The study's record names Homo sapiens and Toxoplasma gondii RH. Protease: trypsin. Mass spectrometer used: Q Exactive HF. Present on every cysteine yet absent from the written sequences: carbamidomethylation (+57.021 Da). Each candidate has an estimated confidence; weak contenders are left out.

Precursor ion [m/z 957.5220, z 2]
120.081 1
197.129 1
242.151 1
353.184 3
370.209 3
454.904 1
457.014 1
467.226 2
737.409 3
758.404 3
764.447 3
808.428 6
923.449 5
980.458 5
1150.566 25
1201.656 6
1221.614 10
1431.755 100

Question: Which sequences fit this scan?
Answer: QLQLPLAGLGDLLDEYR (near certain, 99%)

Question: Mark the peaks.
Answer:
467.226	y3
808.428	y6
923.449	y7
980.458	y8
1150.566	y10
1221.614	y11
1431.755	y13
242.151	b2
370.209	b3
353.184	b3-NH3

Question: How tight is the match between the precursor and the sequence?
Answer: Against the calculated m/z of 957.5202, the error is +1.9 ppm.

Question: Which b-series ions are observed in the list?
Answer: b2 and b3.

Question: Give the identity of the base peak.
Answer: m/z 1431.755 is identified as y13, representing the last 13 residues (PLAGLGDLLDEYR), charge 1+.